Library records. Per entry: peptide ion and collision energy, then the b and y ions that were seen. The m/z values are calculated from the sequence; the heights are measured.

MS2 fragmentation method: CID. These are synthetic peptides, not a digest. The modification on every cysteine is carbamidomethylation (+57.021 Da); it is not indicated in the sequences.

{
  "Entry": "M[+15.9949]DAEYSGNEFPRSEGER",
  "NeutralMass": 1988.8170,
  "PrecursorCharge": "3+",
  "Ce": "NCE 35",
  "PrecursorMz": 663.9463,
  "ions": [[263.070,0.13,"b2"],[289.132,0.01,"y5++"],[304.162,0.01,"y2"],[334.107,0.11,"b3"],[361.183,0.02,"y3"],[367.183,0.01,"y6++"],[463.149,0.11,"b4"],[489.244,0.10,"y8++"],[490.226,0.02,"y4"],[553.765,0.03,"y9++"],[610.786,0.07,"y10++"],[626.213,0.07,"b5"],[639.297,0.26,"y11++"],[682.813,0.65,"y12++"],[707.291,0.01,"b12++"],[713.245,0.02,"b6"],[750.807,0.01,"b13++"],[764.345,1.00,"y13++"],[770.266,0.02,"b7"],[815.328,0.01,"b14++"],[828.866,0.87,"y14++"],[830.411,0.03,"y7"],[843.839,0.01,"b15++"],[864.385,0.55,"y15++"],[908.360,0.02,"b16++"],[921.898,0.08,"y16++"],[977.480,0.01,"y8"],[1013.352,0.02,"b9"],[1106.522,0.01,"y9"],[1160.420,0.01,"b10"]]
}

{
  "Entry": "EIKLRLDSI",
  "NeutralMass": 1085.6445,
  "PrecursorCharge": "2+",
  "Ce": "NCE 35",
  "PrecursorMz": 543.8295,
  "ions": [[219.134,0.17,"y2"],[243.134,0.03,"b2"],[334.161,0.02,"y3"],[371.229,0.04,"b3"],[377.253,0.03,"b6++"],[422.766,0.62,"y7++"],[434.766,0.25,"b7++"],[447.245,0.03,"y4"],[478.282,0.34,"b8++"],[479.308,1.00,"y8++"],[484.313,0.04,"b4"],[603.346,0.25,"y5"],[640.414,0.04,"b5"],[716.430,0.36,"y6"],[753.498,0.02,"b6"],[844.525,0.20,"y7"],[868.525,0.07,"b7"],[955.557,0.03,"b8"],[957.609,0.01,"y8"]]
}

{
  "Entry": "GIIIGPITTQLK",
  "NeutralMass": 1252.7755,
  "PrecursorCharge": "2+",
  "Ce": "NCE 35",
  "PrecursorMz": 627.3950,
  "ions": [[260.197,0.03,"y2"],[284.197,0.29,"b3"],[352.221,0.01,"y6++"],[388.255,0.02,"y3"],[397.281,0.24,"b4"],[400.747,0.03,"y7++"],[429.258,0.02,"y8++"],[454.302,0.32,"b5"],[485.800,0.21,"y9++"],[489.303,0.06,"y4"],[542.342,0.43,"y10++"],[551.355,0.01,"b6"],[590.351,0.09,"y5"],[598.884,0.09,"y11++"],[664.439,0.07,"b7"],[703.435,0.01,"y6"],[765.487,0.07,"b8"],[800.488,0.73,"y7"],[857.509,1.00,"y8"],[866.535,0.03,"b9"],[970.593,0.31,"y9"],[994.593,0.05,"b10"],[1083.677,0.03,"y10"],[1107.677,0.05,"b11"]]
}

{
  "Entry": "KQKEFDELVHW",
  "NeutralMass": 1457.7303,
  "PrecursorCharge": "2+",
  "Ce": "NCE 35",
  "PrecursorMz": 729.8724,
  "ions": [[205.097,0.01,"y1"],[257.161,0.04,"b2"],[342.156,0.46,"y2"],[342.179,0.46,"y5++"],[385.256,0.06,"b3"],[399.693,0.01,"y6++"],[441.224,0.09,"y3"],[453.222,0.01,"b7++"],[509.764,0.01,"b8++"],[514.298,0.04,"b4"],[537.748,0.01,"y8++"],[554.309,0.13,"y4"],[559.298,0.04,"b9++"],[601.796,0.07,"y9++"],[627.828,1.00,"b10++"],[661.367,0.05,"b5"],[665.825,0.33,"y10++"],[683.351,0.27,"y5"],[776.394,0.28,"b6"],[798.378,0.08,"y6"],[905.436,0.09,"b7"],[945.446,0.14,"y7"],[1018.520,0.11,"b8"],[1074.489,0.16,"y8"],[1117.589,0.64,"b9"],[1202.584,0.20,"y9"],[1254.648,0.03,"b10"],[1330.643,0.04,"y10"]]
}

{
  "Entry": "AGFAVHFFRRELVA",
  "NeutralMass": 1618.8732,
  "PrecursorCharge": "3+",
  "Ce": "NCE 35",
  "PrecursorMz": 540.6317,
  "ions": [[189.123,0.01,"y2"],[276.134,0.10,"b3"],[292.153,0.01,"b6++"],[294.179,0.01,"y5++"],[302.207,0.02,"y3"],[347.171,0.07,"b4"],[372.230,0.02,"y6++"],[431.250,0.02,"y4"],[439.221,0.07,"b8++"],[445.764,0.08,"y7++"],[446.240,0.08,"b5"],[517.272,0.84,"b9++"],[519.298,0.40,"y8++"],[583.299,0.04,"b6"],[587.351,0.01,"y5"],[587.828,0.40,"y9++"],[595.323,0.02,"b10++"],[637.362,1.00,"y10++"],[659.844,0.04,"b11++"],[672.880,0.87,"y11++"],[716.386,0.06,"b12++"],[730.367,0.11,"b7"],[746.415,0.88,"y12++"],[765.920,0.18,"b13++"],[774.925,0.66,"y13++"],[877.436,0.05,"b8"],[890.521,0.01,"y7"],[1033.537,0.01,"b9"],[1037.589,0.01,"y8"],[1344.754,0.01,"y11"]]
}

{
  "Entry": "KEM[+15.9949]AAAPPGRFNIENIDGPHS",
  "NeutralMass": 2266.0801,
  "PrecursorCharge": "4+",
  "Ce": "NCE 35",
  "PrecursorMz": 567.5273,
  "ions": [[199.095,0.01,"y4++"],[203.094,0.02,"b3++"],[243.109,0.03,"y2"],[256.609,0.02,"y5++"],[258.145,0.02,"b2"],[274.131,0.06,"b5++"],[309.649,0.07,"b6++"],[313.151,0.04,"y6++"],[340.162,0.04,"y3"],[342.511,0.02,"b10+++"],[358.176,0.15,"b7++"],[370.172,0.09,"y7++"],[397.183,0.14,"y4"],[405.180,0.02,"b3"],[406.702,0.02,"b8++"],[429.549,0.11,"b12+++"],[435.213,0.03,"b9++"],[466.897,0.01,"y12+++"],[467.243,0.06,"b13+++"],[476.217,0.05,"b4"],[485.904,0.06,"y13+++"],[491.235,0.05,"y9++"],[510.257,0.33,"b14+++"],[512.210,0.72,"y5"],[513.263,0.29,"b10++"],[518.255,0.10,"y14+++"],[547.254,0.18,"b5"],[548.257,0.03,"y10++"],[548.272,0.03,"b15+++"],[550.606,0.78,"y15+++"],[574.285,0.01,"y16+++"],[585.966,0.55,"b16+++"],[618.292,0.81,"b6"],[621.791,0.03,"y11++"],[624.309,0.11,"b17+++"],[625.294,0.16,"y6"],[643.316,0.08,"b18+++"],[643.819,0.08,"b12++"],[675.667,0.05,"b19+++"],[699.842,0.05,"y12++"],[700.361,0.33,"b13++"],[713.669,0.12,"y20+++"],[715.344,0.07,"b7"],[721.353,0.13,"b20+++"],[728.352,0.10,"y13++"],[739.337,0.32,"y7"],[764.882,0.40,"b14++"],[776.879,0.68,"y14++"],[812.397,0.03,"b8"],[821.904,1.00,"b15++"],[825.405,0.34,"y15++"],[860.924,0.03,"y16++"],[868.380,0.02,"y8"],[869.419,0.01,"b9"],[878.446,0.03,"b16++"],[896.442,0.01,"y17++"],[931.961,0.01,"y18++"],[935.959,0.01,"b17++"],[964.470,0.01,"b18++"],[981.464,0.01,"y9"],[1005.479,0.01,"y19++"],[1025.520,0.01,"b10"]]
}

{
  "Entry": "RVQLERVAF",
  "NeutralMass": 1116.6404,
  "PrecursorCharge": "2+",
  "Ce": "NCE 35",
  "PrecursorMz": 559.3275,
  "ions": [[166.086,0.31,"y1"],[237.123,0.09,"y2"],[249.163,0.01,"b4++"],[256.177,0.04,"b2"],[311.171,0.01,"y5++"],[313.685,0.04,"b5++"],[336.192,0.01,"y3"],[384.235,0.16,"b3"],[391.735,0.75,"b6++"],[441.269,0.21,"b7++"],[476.788,1.00,"b8++"],[481.277,0.03,"y8++"],[492.293,0.52,"y4"],[497.319,0.16,"b4"],[621.336,0.05,"y5"],[626.362,0.50,"b5"],[734.420,0.10,"y6"],[782.463,0.01,"b6"],[862.478,0.16,"y7"],[881.532,0.01,"b7"],[952.569,0.89,"b8"],[961.547,0.23,"y8"]]
}

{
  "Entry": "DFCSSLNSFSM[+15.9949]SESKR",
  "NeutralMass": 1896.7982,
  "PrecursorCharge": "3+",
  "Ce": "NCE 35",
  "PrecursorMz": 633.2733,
  "ions": [[260.148,0.01,"y4++"],[263.103,0.05,"b2"],[303.214,0.01,"y2"],[303.664,0.01,"y5++"],[377.182,0.01,"y6++"],[390.246,0.01,"y3"],[420.698,0.01,"y7++"],[423.133,0.07,"b3"],[494.232,0.01,"y8++"],[510.165,0.02,"b4"],[519.289,0.01,"y4"],[537.748,0.01,"y9++"],[594.769,0.06,"y10++"],[597.197,0.07,"b5"],[606.321,0.02,"y5"],[651.311,0.08,"y11++"],[694.827,0.08,"y12++"],[710.281,0.01,"b6"],[738.343,0.35,"y13++"],[753.356,0.01,"y6"],[818.359,1.00,"y14++"],[824.324,0.01,"b7"],[840.388,0.01,"y7"],[891.893,0.01,"y15++"],[911.356,0.01,"b8"],[987.456,0.01,"y8"],[1058.425,0.01,"b9"],[1074.488,0.01,"y9"],[1145.457,0.01,"b10"],[1188.531,0.01,"y10"],[1292.492,0.01,"b11"],[1301.615,0.01,"y11"],[1379.524,0.01,"b12"]]
}

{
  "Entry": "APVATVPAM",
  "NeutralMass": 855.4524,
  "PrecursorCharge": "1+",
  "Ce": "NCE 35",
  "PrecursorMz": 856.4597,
  "ions": [[268.166,0.09,"b3"],[318.148,0.08,"y3"],[339.203,0.05,"b4"],[417.217,0.03,"y4"],[440.250,0.07,"b5"],[518.264,0.01,"y5"],[539.319,1.00,"b6"],[589.301,0.02,"y6"],[636.372,0.01,"b7"],[688.370,0.01,"y7"],[707.409,0.08,"b8"],[785.423,0.01,"y8"]]
}

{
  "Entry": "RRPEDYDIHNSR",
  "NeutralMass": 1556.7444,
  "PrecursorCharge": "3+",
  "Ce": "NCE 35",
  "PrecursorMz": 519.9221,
  "ions": [[157.108,0.01,"b2++"],[175.119,0.03,"y1"],[205.635,0.01,"b3++"],[257.130,0.10,"y4++"],[262.151,0.04,"y2"],[270.156,0.16,"b4++"],[313.672,0.12,"y5++"],[327.670,1.00,"b5++"],[371.186,0.02,"y6++"],[376.194,0.11,"y3"],[409.201,0.05,"b6++"],[410.262,0.01,"b3"],[452.717,0.11,"y7++"],[466.715,0.95,"b7++"],[510.231,0.12,"y8++"],[513.253,0.18,"y4"],[523.257,0.02,"b8++"],[539.305,0.02,"b4"],[591.786,0.09,"b9++"],[623.278,0.04,"y10++"],[626.337,0.64,"y5"],[648.808,0.06,"b10++"],[654.332,0.03,"b5"],[692.324,0.09,"b11++"],[701.329,0.10,"y11++"],[741.364,0.07,"y6"],[817.395,0.01,"b6"],[904.427,0.44,"y7"],[932.422,0.02,"b7"],[1019.454,0.03,"y8"],[1045.506,0.01,"b8"],[1148.497,0.01,"y9"],[1245.549,0.02,"y10"]]
}

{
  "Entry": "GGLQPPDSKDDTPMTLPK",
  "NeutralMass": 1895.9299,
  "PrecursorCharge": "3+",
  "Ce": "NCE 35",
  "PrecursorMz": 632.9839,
  "ions": [[228.134,0.05,"b3"],[244.166,0.01,"y2"],[295.173,0.01,"y5++"],[343.699,0.03,"y6++"],[356.193,0.09,"b4"],[357.250,0.02,"y3"],[394.223,0.01,"y7++"],[453.246,0.01,"b5"],[458.297,0.01,"y4"],[498.243,0.01,"b10++"],[550.298,0.01,"b6"],[555.757,0.01,"b11++"],[573.297,0.01,"y10++"],[589.338,0.02,"y5"],[606.281,0.05,"b12++"],[616.813,0.03,"y11++"],[665.325,0.01,"b7"],[674.327,0.01,"y12++"],[686.391,0.05,"y6"],[720.327,0.01,"b14++"],[722.853,0.02,"y13++"],[752.357,0.01,"b8"],[771.379,1.00,"y14++"],[787.438,0.01,"y7"],[827.393,0.04,"b16++"],[835.409,0.05,"y15++"],[875.919,0.01,"b17++"],[880.452,0.01,"b9"],[902.465,0.01,"y8"],[920.461,0.01,"y17++"],[995.479,0.01,"b10"],[1017.492,0.01,"y9"],[1110.506,0.01,"b11"],[1145.587,0.01,"y10"],[1211.554,0.01,"b12"],[1308.607,0.01,"b13"]]
}